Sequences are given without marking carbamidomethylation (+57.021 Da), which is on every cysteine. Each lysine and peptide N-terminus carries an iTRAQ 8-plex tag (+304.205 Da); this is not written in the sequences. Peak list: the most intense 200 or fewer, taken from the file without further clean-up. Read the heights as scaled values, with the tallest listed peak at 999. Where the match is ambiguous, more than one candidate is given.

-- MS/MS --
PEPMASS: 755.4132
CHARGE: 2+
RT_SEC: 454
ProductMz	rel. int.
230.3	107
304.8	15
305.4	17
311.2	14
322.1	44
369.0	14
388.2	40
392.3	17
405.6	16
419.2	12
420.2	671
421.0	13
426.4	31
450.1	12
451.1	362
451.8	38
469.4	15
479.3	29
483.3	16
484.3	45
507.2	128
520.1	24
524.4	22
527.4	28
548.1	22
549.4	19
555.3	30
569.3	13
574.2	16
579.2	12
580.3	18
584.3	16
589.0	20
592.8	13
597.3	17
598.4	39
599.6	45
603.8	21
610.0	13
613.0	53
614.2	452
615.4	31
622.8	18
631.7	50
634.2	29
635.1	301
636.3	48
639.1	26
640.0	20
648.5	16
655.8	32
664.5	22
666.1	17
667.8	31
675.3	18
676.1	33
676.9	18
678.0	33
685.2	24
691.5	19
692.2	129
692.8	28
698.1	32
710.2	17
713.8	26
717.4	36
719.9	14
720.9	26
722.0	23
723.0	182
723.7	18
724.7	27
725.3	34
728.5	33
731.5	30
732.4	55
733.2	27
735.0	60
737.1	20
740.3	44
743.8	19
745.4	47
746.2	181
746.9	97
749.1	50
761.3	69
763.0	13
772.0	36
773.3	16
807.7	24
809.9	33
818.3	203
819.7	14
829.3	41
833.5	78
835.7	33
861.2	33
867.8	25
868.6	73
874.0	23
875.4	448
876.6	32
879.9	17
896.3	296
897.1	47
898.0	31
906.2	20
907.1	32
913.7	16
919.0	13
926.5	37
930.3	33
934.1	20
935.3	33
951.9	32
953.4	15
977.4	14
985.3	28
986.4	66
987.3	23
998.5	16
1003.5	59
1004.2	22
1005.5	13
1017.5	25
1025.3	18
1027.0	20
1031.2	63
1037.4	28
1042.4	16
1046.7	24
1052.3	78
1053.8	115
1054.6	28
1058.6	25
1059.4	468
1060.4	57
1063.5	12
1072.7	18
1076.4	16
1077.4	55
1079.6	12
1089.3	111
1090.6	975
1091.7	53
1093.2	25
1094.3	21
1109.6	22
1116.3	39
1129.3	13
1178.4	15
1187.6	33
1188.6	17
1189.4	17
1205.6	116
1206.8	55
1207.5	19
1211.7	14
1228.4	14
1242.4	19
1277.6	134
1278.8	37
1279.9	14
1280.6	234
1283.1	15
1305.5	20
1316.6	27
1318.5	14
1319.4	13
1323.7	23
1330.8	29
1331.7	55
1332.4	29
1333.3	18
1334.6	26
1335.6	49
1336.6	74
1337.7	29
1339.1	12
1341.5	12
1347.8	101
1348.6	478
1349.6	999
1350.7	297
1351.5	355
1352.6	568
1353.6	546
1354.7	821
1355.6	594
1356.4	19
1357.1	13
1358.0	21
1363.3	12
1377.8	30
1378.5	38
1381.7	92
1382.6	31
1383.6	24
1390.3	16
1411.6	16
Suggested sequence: DSQGGFYK
ID confidence: high
Elemental formula: C54[13C]14H104N16[15N]2O20; Precursor mass error: +2.2 ppm; Matched intensity: 34%; Bonds covered: 7 of 7; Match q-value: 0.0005; From protein: Ubiquitin carboxyl-terminal hydrolase 6 (UBP6, P43593); Precursor neutral mass: 1508.812 Da
What each peak is:
m/z 1090.6: y7
m/z 420.2: b1
m/z 1059.4: b7
m/z 614.2: y2
m/z 875.4: y5
m/z 451.1: y1
m/z 635.1: b3
m/z 896.3: b6
m/z 818.3: y4
m/z 746.2: precursor-H2O^2
m/z 692.2: b4
m/z 507.2: b2
m/z 761.3: y3
m/z 986.4: y6-NH3
m/z 1003.5: y6
m/z 1060.4: b7+i
m/z 1091.7: y7+i
m/z 749.1: b5
m/z 636.3: b3+i
m/z 897.1: b6+i
m/z 876.6: y5+i
m/z 615.4: y2+i
m/z 987.3: y6-NH3+i

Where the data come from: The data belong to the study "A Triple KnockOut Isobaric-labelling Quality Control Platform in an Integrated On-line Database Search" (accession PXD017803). Source species: Saccharomyces cerevisiae. Peptides were produced with trypsin as the protease. Fragmentation = CID. Low-resolution MS/MS; allow 0.5 m/z on fragment masses.